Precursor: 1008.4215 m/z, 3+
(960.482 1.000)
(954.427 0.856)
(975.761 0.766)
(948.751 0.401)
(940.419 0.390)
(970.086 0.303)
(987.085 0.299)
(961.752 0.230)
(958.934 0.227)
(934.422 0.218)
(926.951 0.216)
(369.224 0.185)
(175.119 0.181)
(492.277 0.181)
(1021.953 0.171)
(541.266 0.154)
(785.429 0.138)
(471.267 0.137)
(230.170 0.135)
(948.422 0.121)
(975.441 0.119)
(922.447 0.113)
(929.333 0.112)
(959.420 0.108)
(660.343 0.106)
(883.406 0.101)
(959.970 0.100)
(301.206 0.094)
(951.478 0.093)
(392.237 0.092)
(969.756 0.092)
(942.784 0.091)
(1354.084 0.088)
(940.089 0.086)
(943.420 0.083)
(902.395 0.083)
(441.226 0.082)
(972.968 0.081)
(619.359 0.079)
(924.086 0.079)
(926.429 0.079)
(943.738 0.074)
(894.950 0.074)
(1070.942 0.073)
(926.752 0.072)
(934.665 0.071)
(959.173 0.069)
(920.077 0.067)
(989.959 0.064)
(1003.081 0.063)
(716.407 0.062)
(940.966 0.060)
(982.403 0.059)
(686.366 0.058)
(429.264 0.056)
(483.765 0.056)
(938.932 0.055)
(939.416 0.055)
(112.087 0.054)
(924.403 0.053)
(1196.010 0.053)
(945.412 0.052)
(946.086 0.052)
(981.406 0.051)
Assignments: y1 +R (175.119) | y6 2+ (441.226) | y8 2+ +AE (541.266) | b1 +(tmt)-A (301.206) | b2 +Q (429.264) | b4 +QE (686.366) | y4-H3PO4 (471.267) | y6-H3PO4 2+ (392.237) | y8-H3PO4 2+ (492.277) | b6-NH3 (945.412) | precursor-H3PO4 3+ (975.761) | precursor-CH4SO 3+ (987.085) | imm. R-NH3 (112.087) | cleaved tag (230.170)
ID: (tmt)-AQQEM(ox)EEAEC(cam)C(cam)ESDAERRS(ph)LNR
Match confidence: very likely
Mods: a TMT 6/10/11-plex tag on the N-terminus, oxidation on M5, carbamidomethylation on C10, carbamidomethylation on C11 and phosphorylation on S19
Elemental formula: C110[13C]4H189N37[15N]O50PS3
Calculated mass: 3022.2419 Da
Cleavages seen: 6 of 21
Species: Danio rerio
Stretches of unproven order: Q3-E4, M5-D14, A15-E16, R17-N21

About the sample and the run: organism=Danio rerio. The peptides result from digestion with trypsin. Instrument used: Q Exactive Plus. Fragmentation used: HCD.